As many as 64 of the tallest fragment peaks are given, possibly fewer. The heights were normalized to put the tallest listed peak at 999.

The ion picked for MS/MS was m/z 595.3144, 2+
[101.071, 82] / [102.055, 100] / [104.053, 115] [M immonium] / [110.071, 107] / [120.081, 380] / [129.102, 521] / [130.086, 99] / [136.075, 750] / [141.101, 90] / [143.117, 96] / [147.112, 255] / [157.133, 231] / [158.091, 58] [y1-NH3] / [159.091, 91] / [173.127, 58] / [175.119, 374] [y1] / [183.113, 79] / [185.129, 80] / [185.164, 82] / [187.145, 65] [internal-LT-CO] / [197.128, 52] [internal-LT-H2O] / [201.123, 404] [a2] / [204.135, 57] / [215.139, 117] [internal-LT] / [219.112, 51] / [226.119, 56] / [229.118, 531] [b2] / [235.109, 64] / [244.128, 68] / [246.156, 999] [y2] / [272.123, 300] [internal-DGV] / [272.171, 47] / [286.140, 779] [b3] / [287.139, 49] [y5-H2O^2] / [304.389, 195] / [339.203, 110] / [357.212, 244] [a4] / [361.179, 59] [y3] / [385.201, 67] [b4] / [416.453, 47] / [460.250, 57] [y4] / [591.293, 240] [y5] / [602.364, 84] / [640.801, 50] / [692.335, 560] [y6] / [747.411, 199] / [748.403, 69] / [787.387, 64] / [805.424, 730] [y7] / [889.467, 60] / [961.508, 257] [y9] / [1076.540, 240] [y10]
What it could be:
  IDGVLTMVDAR (99%)
Modifications: none
Chemical formula: C50H88N14O17S
Error: -2.5 ppm
Explained intensity: 59%
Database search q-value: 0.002
Observed mass: 1188.614 Da
Order taken from the database: none

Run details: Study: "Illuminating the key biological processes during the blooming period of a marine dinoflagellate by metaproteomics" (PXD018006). The sample material stems from Prorocentrum donghaiense. Sample details: material: cells (field phytoplankton); setting: coastal sea, dinoflagellate bloom area; extract: tryptic peptides, high-pH reversed-phase fraction. Proteins were cut into peptides with trypsin. Instrument: Q Exactive HF (fragmentation by HCD).